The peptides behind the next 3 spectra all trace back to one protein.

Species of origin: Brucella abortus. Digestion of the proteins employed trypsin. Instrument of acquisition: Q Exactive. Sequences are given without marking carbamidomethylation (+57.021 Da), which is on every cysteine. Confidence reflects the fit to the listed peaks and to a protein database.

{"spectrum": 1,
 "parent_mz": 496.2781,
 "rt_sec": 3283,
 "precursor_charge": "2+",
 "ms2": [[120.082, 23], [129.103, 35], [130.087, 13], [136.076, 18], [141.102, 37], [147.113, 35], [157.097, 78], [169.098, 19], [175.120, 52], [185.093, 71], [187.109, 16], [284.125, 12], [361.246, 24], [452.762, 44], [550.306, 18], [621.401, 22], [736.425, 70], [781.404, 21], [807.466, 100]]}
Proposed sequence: SPADIFTLK (firm, 99%)
Explained peaks: 120.082 is immonium F; 129.103 is y1-H2O; 130.087 is y1-NH3; 141.102 is internal PA-CO; 147.113 is y1; 157.097 is a2; 169.098 is internal PA; 185.093 is b2; 284.125 is internal PAD; 361.246 is y3; 452.762 is y8^2+; 621.401 is y5; 736.425 is y6; 807.466 is y7

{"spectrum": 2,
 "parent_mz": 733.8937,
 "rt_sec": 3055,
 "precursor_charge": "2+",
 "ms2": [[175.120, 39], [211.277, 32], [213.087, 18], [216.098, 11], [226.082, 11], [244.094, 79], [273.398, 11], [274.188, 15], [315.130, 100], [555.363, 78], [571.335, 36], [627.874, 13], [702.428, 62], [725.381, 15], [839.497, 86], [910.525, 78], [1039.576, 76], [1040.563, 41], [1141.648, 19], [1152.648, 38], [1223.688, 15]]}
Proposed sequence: NEAIEAHFPALVR (firm, 99%)
Explained peaks: 175.120 is y1; 216.098 is a2; 226.082 is b2-H2O; 244.094 is b2; 274.188 is y2; 315.130 is b3; 555.363 is y5; 702.428 is y6; 725.381 is precursor-NH3^2+; 839.497 is y7; 910.525 is y8; 1039.576 is y9; 1152.648 is y10; 1223.688 is y11

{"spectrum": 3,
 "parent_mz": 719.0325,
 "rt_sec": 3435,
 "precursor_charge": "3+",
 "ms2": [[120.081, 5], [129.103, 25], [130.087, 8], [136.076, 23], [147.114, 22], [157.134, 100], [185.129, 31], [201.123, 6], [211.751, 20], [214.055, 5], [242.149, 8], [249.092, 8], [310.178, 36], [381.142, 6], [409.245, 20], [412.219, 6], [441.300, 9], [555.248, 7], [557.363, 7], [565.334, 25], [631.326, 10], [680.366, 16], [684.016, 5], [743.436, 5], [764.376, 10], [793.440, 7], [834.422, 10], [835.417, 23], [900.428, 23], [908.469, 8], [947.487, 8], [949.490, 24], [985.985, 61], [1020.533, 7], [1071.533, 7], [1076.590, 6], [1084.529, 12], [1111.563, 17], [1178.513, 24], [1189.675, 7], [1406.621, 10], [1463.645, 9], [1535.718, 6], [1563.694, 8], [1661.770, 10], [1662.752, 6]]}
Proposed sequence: AIGMERPTLDYDIDGVVYK (firm, 99%)
Explained peaks: 129.103 is y1-H2O; 130.087 is y1-NH3; 136.076 is immonium Y; 147.114 is y1; 157.134 is a2; 185.129 is b2; 242.149 is b3; 310.178 is y2; 409.245 is y3; 565.334 is y5; 680.366 is y6; 793.440 is y7; 908.469 is y8; 985.985 is y17^2+; 1071.533 is y9; 1084.529 is b10

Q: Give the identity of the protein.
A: DNA ligase (ligA, Q57C89).

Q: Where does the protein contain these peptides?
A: NEAIEAHFPALVR (52-64), AIGMERPTLDYDIDGVVYK (283-301), SPADIFTLK (496-504).

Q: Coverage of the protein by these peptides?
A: Out of 719 residues, 41; that is 6%.